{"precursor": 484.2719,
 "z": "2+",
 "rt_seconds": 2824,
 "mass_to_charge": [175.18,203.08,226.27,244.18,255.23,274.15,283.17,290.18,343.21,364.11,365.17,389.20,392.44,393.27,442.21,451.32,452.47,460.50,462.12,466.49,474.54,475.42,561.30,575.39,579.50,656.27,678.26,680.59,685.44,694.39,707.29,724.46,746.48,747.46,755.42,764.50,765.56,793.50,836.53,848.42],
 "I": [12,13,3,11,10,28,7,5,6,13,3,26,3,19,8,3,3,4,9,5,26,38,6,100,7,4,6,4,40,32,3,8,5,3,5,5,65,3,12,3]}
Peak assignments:
175.18,a2
203.08,b2
274.15,b3
475.42,p-H2O^2
694.39,y6
765.56,y7
836.53,y8
ID: MAALSVVDR[Label:13C(6)] (moderate)
Observed mass: 966.529 Da

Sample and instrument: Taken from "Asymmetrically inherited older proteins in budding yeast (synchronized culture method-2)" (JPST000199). Organism(s): Saccharomyces cerevisiae. The sample was digested using trypsin. Instrument | LTQ Orbitrap. Low-resolution MS/MS; allow 0.5 m/z on fragment masses.